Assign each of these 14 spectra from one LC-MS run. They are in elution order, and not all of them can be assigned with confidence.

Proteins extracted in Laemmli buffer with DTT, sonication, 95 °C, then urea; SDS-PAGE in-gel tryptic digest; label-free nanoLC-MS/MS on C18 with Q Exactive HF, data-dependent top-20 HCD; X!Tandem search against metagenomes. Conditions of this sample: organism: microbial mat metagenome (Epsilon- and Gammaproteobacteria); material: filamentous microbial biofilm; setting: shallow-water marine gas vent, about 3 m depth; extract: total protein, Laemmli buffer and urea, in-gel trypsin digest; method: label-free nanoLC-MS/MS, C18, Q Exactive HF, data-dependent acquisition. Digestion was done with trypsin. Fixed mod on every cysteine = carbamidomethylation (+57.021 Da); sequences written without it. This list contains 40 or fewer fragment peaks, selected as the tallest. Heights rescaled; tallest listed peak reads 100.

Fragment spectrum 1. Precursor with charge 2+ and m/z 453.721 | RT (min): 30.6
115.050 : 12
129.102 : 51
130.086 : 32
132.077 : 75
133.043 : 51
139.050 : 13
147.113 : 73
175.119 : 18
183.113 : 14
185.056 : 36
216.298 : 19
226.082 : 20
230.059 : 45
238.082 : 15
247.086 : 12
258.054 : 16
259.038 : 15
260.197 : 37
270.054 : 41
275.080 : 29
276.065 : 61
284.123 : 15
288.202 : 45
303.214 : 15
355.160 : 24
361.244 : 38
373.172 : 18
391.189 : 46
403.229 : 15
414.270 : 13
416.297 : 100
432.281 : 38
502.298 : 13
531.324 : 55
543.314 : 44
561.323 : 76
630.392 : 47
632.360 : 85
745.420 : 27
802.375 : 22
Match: NCAEATIK
Probability: 99%
Cleavages seen: 6 of 7
Ions assigned:
ion	m/z
y1	147.113
y2	260.197
y3	361.244
y4	432.281
y5	561.323
y6	632.360
b2	275.080
y1-H2O	129.102
y1-NH3	130.086
y4-H2O	414.270
y5-H2O	543.314
b2-NH3	258.054
a2	247.086
int(AEAT)	373.172
immonium C(cam)	133.043

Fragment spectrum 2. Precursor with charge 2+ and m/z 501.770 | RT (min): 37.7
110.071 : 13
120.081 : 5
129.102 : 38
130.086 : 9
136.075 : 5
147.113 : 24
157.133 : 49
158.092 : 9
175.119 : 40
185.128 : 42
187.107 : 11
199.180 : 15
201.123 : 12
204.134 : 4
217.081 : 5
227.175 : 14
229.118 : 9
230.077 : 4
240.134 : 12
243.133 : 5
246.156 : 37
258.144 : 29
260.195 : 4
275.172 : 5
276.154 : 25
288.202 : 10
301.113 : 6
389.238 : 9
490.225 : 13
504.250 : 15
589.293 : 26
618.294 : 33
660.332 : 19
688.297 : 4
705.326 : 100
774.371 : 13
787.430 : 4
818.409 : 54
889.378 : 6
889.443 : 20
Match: not identified

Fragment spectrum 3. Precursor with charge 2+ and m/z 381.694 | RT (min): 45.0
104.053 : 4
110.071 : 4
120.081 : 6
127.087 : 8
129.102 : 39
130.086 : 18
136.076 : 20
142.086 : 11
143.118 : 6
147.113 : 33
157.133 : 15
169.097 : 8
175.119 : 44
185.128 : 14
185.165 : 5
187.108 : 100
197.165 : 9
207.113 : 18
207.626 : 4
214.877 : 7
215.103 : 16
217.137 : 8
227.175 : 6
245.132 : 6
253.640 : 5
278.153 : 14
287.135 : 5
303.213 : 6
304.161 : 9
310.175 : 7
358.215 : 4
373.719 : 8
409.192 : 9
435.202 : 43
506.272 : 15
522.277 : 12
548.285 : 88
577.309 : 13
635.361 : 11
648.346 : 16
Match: not identified

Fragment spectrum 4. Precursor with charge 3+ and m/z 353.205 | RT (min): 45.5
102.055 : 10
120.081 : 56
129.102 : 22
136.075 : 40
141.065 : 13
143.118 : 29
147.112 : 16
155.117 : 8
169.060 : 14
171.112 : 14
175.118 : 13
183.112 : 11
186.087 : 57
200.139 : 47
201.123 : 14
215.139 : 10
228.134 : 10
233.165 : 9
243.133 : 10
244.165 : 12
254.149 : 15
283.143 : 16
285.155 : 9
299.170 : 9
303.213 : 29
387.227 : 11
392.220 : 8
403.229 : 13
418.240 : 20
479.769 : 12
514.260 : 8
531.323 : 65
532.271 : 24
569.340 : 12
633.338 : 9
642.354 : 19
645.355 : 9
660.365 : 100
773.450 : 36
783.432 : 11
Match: VANIELDRK
Probability: 99%
Cleavages seen: 8 of 8
Ions assigned:
ion	m/z
y1	147.112
y2	303.213
y3	418.240
y4	531.323
y5	660.365
y6	773.450
y6++	387.227
y8++	479.769
b2	171.112
b3	285.155
y1-H2O	129.102
y5-H2O	642.354
a2	143.118
int(AN)	186.087
int(NI-CO)	200.139
int(IE-CO)	215.139
int(NI)	228.134
int(IE)	243.133
int(ANI)	299.170
int(ELDR)	514.260
immonium E	102.055

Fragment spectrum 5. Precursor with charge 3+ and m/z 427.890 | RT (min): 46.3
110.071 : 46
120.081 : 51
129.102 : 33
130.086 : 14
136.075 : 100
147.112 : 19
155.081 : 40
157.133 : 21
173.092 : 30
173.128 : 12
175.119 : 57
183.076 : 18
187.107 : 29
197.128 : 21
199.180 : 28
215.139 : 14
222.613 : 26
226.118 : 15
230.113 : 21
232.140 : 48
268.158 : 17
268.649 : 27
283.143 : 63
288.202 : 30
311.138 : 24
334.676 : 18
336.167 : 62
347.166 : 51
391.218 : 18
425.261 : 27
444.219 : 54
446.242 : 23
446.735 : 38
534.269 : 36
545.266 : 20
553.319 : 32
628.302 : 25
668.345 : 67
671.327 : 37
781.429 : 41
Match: no reliable match

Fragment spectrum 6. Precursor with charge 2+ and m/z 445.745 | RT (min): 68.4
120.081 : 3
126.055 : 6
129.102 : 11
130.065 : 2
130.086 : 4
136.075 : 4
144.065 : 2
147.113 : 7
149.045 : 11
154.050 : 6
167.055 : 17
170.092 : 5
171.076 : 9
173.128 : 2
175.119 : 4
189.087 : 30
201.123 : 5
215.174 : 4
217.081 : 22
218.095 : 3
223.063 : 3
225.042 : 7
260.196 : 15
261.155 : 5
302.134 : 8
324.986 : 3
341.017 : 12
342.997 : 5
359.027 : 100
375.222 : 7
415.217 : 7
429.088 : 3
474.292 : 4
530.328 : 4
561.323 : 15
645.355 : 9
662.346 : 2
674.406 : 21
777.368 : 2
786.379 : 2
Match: SELSVDLK
Probability: 95%
Cleavages seen: 6 of 7
Ions assigned:
ion	m/z
y1	147.113
y2	260.196
y3	375.222
y4	474.292
y5	561.323
y6	674.406
b2	217.081
y1-H2O	129.102
y1-NH3	130.086
a2	189.087
int(SVD)	302.134
int(LSVD)	415.217

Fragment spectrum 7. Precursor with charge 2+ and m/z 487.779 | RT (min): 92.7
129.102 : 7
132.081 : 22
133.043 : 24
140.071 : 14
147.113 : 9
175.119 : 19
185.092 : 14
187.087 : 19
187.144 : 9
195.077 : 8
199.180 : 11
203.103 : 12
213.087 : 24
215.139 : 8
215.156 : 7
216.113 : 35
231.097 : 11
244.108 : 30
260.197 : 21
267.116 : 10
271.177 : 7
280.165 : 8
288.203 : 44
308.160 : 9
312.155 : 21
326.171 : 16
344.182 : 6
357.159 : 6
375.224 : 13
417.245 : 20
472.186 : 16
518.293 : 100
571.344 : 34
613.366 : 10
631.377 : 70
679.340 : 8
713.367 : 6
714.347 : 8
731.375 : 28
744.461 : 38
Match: ETLLTEIR
Probability: 95%
Cleavages seen: 6 of 7
Ions assigned:
ion	m/z
y1	175.119
y2	288.203
y3	417.245
y4	518.293
y5	631.377
y6	744.461
b2	231.097
b3	344.182
y2-NH3	271.177
y5-H2O	613.366
b2-H2O	213.087
b3-H2O	326.171
a2	203.103
int(TL-CO)	187.144
int(TL)	215.139

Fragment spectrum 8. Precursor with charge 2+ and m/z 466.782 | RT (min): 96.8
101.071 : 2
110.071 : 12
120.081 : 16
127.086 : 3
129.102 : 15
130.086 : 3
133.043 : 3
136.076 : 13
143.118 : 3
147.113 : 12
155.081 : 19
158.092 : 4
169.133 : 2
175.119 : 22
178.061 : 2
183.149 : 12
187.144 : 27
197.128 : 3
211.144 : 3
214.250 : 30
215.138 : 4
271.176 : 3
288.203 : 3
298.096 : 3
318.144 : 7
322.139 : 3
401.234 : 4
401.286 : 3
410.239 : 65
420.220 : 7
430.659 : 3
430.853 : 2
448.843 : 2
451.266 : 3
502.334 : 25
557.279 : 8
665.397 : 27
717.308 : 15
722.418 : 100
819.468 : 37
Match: LPGYTILR
Probability: 99%
Cleavages seen: 7 of 7
Ions assigned:
ion	m/z
y1	175.119
y2	288.203
y3	401.286
y4	502.334
y5	665.397
y6	722.418
y7	819.468
y7++	410.239
b2	211.144
y1-NH3	158.092
y2-NH3	271.176
y7-H2O++	401.234
a2	183.149
int(PG-CO)	127.086
int(PG)	155.081
int(TI-CO)	187.144
int(TI-H2O)	197.128
int(TI)	215.138
int(PGY)	318.144
int(GYT)	322.139
immonium Y	136.076

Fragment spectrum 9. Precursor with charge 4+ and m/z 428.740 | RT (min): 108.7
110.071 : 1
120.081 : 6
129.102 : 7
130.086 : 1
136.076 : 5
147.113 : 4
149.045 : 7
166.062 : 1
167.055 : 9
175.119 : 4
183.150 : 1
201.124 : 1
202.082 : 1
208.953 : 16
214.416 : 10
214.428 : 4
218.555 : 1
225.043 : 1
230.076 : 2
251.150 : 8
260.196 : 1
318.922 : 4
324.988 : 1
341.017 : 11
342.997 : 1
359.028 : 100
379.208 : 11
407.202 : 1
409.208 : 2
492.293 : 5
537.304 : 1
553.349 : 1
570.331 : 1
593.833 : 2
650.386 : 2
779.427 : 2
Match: LHQLLNDVEIKFDK
Probability: 99%
Cleavages seen: 8 of 13
Ions assigned:
ion	m/z
y1	147.113
y3	409.208
y4	537.304
y5	650.386
y6	779.427
b2	251.150
b3	379.208
b4	492.293
y1-H2O	129.102
y1-NH3	130.086
immonium H	110.071
immonium F	120.081

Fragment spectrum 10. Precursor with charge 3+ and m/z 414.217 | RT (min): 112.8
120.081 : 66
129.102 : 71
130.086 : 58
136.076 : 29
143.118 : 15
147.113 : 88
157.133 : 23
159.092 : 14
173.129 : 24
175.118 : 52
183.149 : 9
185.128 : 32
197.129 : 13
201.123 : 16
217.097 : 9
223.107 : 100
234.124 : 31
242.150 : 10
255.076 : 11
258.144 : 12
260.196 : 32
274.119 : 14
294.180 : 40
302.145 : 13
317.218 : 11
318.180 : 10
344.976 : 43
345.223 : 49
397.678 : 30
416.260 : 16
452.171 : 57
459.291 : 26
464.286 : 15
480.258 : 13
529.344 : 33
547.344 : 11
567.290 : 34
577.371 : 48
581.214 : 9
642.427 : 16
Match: unidentified

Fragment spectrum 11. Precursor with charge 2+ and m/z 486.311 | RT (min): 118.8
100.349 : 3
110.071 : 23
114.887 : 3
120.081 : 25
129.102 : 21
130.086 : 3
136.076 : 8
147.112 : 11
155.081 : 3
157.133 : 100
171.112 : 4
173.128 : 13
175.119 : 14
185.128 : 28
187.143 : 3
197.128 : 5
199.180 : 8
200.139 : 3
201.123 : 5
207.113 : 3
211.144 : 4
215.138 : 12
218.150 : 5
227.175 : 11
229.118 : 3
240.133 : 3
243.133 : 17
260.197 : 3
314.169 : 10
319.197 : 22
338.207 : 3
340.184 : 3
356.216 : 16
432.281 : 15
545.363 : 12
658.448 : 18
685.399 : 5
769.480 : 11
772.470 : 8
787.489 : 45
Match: ALELLATIK
Probability: 95%
Cleavages seen: 6 of 8
Ions assigned:
ion	m/z
y1	147.112
y2	260.197
y4	432.281
y5	545.363
y6	658.448
y7	787.489
b2	185.128
b3	314.169
y1-H2O	129.102
y1-NH3	130.086
y7-H2O	769.480
a2	157.133
int(TI-CO)	187.143
int(TI-H2O)	197.128
int(LL-CO)	199.180
int(TI)	215.138
int(LL)	227.175
int(LE)	243.133
int(LEL-H2O)	338.207
int(LEL)	356.216

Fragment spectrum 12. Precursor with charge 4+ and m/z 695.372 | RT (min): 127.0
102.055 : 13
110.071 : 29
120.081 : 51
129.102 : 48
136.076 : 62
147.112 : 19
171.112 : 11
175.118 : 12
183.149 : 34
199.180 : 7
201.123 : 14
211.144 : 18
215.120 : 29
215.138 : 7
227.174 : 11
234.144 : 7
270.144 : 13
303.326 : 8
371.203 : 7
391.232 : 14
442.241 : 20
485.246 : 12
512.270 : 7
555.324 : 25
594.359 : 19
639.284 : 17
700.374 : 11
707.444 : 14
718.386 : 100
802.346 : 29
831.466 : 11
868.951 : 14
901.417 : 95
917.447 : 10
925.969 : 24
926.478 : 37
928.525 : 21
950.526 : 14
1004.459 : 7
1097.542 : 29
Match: (pyro)-QVFSGHYVPVKPTAIENPIYIAHSK
Probability: 99%
Cleavages seen: 13 of 24
Ions assigned:
ion	m/z
y1	147.112
y2	234.144
y3	371.203
y4	442.241
y5	555.324
y6	718.386
y7	831.466
y8	928.525
b6	639.284
b7	802.346
b8	901.417
b10	1097.542
b16++	868.951
b17++	925.969
y1-H2O	129.102
y6-H2O	700.374
b17-NH3++	917.447
int(PI-CO)	183.149
int(PI)	211.144
int(PTA)	270.144
int(YIAH)	485.246
int(PTAIE)	512.270
int(PVKPTA)	594.359
immonium E	102.055
immonium H	110.071
immonium F	120.081
immonium Y	136.076
b17++ iso1	926.478

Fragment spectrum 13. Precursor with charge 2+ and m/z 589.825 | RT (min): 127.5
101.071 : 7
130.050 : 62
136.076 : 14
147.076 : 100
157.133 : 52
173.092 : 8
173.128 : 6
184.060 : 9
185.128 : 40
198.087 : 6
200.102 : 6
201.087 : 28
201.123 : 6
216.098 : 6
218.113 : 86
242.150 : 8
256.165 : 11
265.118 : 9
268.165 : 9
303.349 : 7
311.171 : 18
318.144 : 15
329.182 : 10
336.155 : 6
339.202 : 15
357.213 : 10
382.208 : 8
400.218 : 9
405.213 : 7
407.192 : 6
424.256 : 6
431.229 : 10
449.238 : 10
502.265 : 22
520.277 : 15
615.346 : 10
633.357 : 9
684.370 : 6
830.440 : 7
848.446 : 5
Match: ALTAYIQSIAQ
Probability: 98%
Cleavages seen: 7 of 10
Ions assigned:
ion	m/z
y1	147.076
y2	218.113
b2	185.128
b4	357.213
b5	520.277
b6	633.357
b8	848.446
y1-NH3	130.050
y2-H2O	200.102
y2-NH3	201.087
y4-H2O	400.218
b3-H2O	268.165
b4-H2O	339.202
b5-H2O	502.265
b6-H2O	615.346
b8-H2O	830.440
a2	157.133
int(TA)	173.092
int(SI-CO)	173.128
int(QS-H2O)	198.087
int(SI)	201.123
int(QS)	216.098
int(IQ)	242.150
int(IQS-H2O)	311.171
int(TAY-H2O)	318.144
int(IQS)	329.182
int(TAY)	336.155
int(YIQ)	405.213
int(LTAY)	449.238
immonium Q	101.071
immonium Y	136.076

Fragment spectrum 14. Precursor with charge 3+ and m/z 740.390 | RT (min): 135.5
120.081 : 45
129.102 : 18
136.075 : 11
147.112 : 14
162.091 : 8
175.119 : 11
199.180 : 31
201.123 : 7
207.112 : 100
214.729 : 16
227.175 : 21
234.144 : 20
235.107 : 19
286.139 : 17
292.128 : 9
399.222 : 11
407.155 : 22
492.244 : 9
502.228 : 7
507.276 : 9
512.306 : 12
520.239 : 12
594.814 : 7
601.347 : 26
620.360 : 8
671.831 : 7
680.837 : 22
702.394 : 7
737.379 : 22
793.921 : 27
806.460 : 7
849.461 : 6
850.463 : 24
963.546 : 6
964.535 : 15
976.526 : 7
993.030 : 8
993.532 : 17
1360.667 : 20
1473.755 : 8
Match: unknown